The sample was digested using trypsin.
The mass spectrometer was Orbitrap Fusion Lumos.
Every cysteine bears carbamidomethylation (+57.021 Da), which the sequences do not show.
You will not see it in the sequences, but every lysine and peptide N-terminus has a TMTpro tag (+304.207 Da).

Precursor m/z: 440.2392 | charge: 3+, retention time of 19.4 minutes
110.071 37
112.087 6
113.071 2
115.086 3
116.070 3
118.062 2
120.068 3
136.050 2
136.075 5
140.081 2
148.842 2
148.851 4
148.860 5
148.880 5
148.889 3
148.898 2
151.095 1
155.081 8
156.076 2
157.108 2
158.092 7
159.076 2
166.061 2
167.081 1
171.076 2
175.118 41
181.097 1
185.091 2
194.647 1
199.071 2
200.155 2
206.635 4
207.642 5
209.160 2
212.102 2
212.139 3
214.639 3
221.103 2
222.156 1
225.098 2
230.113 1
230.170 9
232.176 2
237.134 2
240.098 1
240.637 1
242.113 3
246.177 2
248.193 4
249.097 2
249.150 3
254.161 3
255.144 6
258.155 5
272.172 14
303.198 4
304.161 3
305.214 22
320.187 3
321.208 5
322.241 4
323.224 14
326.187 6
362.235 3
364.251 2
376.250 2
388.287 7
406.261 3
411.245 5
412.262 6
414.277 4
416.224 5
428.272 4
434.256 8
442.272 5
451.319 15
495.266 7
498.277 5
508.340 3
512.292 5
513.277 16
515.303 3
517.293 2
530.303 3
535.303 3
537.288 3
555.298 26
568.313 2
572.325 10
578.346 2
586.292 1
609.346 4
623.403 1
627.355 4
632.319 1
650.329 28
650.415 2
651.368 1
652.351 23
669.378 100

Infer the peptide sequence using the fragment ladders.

The precursor, m/z 440.2392 with charge state 3+, has neutral mass 1317.696 Da.

Reading from the C-terminal end, the y series starts at water plus a proton (19.018):
y1 175.118: +156.100 = R
y3 428.272: +253.154 = a gap that fits P + R (order open)
y4 515.303: +87.031 = S
y5 572.325: +57.022 = G
y6 669.378: +97.053 = P
The whole peptide (MH+) lies 649.33 above the last y ion, matching an unread stretch

b ladder, read from the N-terminal end, beginning with a proton (1.007):
b1 434.256: +433.249 = E with the terminal +304.21
b2 535.303: +101.047 = T
b3 650.329: +115.026 = D

So far the sequence reads ETDPGS[253.154]R, with masses in place of the unread parts.

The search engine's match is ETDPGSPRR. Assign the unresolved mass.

253.154 = PR (calculated 253.154)
Calculated mass 1317.696 Da; observed 1317.696 Da.

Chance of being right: 99%
Peak labels:
112.087: immonium R-NH3
155.081: internal PG
157.108: y1-H2O
158.092: y1-NH3
167.081: internal SP-H2O
175.118: y1
185.091: internal SP
214.639: y3++
242.113: internal PGS
249.150: y4-H2O++
254.161: internal PR
258.155: y4++
305.214: whole tag
326.187: y6-H2O++
406.261: a1
411.245: y3-NH3
428.272: y3
434.256: b1
495.266: internal PGSPR
498.277: y4-NH3
515.303: y4
517.293: b2-H2O
535.303: b2
555.298: y5-NH3
572.325: y5
632.319: b3-H2O
650.329: b3
651.368: y6-H2O
652.351: y6-NH3
669.378: y6